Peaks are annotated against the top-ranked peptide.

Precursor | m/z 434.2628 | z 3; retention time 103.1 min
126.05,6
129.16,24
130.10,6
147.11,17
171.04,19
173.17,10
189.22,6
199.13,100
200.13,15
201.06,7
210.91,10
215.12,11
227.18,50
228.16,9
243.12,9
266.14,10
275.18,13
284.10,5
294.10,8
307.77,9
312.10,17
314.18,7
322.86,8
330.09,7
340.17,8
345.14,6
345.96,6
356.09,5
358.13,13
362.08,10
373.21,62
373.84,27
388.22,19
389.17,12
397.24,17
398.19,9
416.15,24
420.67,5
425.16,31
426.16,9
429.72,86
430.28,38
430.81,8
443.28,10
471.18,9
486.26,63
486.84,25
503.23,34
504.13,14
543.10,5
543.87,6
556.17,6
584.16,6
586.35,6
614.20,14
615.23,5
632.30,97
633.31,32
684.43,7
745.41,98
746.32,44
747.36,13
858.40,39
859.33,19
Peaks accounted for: 147.11 is y1 | 275.18 is y2 | 388.22 is y3 | 503.23 is y4 | 632.30 is y5 | 745.41 is y6 | 373.21 is y6(2+) | 858.40 is y7 | 429.72 is y7(2+) | 486.26 is y8(2+) | 586.35 is y10(2+) | 330.09 is b3 | 443.28 is b4 | 556.17 is b5 | 307.77 is y5-H2O(2+) | 420.67 is y7-H2O(2+) | 312.10 is b3-H2O | 425.16 is b4-H2O | 426.16 is b4-H2O M+1 | 504.13 is y4 M+1 | 633.31 is y5 M+1 | 746.32 is y6 M+1 | 859.33 is y7 M+1
Sequence: ESLLLLEDIKK
Probability correct: 0.99
Modified residues: none; Formula: C59H105N13O19; Calculated monoisotopic mass: 1299.7650 Da; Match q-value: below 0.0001; Source protein: Mitochondrial ribonuclease P catalytic subunit (Prorp, Q8JZY4); Protein positions: 225-235; Organism: Mus musculus; Order not fixed by the main ion series: S2-L3

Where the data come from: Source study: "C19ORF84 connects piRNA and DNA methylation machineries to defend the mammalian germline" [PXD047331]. The sample comes from Mus musculus. Cleaved with trypsin. Instrument used: Orbitrap Fusion Lumos. Fragmentation used: HCD. Fragment masses are of low resolution, good to about 0.5 m/z.